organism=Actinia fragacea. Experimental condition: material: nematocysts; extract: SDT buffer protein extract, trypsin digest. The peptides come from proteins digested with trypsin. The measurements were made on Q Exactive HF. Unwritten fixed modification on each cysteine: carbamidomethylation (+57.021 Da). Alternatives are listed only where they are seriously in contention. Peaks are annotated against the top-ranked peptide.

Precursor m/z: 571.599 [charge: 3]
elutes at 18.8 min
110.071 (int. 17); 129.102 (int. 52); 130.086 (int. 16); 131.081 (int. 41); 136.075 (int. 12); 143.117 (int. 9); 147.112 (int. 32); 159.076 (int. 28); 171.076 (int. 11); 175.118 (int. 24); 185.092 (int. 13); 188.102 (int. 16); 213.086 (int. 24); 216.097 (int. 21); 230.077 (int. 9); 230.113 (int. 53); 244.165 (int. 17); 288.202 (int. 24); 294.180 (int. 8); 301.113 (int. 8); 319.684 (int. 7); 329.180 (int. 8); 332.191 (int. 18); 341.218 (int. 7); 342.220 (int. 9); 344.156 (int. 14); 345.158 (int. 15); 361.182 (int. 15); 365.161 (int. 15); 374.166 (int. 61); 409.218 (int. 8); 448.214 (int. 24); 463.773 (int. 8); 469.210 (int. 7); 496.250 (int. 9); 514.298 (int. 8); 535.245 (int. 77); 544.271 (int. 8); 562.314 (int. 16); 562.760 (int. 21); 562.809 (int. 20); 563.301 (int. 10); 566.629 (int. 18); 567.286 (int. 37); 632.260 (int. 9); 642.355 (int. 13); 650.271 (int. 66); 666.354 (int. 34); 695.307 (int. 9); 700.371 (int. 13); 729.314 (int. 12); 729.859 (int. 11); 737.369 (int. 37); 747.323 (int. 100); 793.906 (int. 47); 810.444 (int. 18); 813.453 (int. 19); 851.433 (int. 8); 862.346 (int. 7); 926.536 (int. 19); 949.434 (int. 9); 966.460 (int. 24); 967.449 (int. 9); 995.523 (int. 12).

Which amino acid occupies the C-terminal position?
Residue: arginine (R).

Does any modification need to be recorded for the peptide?
Negative.

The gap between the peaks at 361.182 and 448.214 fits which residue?
A residue mass of 87.032, that of serine (S), matches the observed gap of 87.032.

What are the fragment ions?
175.118 y1 +R, 361.182 y3 +GE, 448.214 y4 +S, 535.245 y5 +S, 650.271 y6 +D, 747.323 y7 +P, 374.166 y7 2+, 862.346 y8 +D, 159.076 b2 +SA, 496.250 b5 +LSH, 567.286 b6 +A, 666.354 b7 +V, 851.433 b9 +AN, 966.460 b10 +D, 344.156 y3-NH3, 216.097 y4-NH3 2+, 632.260 y6-H2O, 729.314 y7-H2O, 365.161 y7-H2O 2+, 949.434 b10-NH3, 131.081 a2, 244.165 a3, 185.092 DP-CO internal, 213.086 DP internal, 230.077 ND internal, 301.113 AND internal, 409.218 ALSH internal, 110.071 H immonium

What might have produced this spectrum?
SALSHAVANDPDSSGER 99%

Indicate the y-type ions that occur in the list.
y1, y3, y4, y5, y6, y7 and y8.

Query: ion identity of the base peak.
The signal at m/z 747.323 corresponds to y7, namely the last 7 residues (PDSSGER), charge 1+.

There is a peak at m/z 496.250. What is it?
Identity of m/z 496.250: b5 - the first 5 residues (SALSH), charge 1+.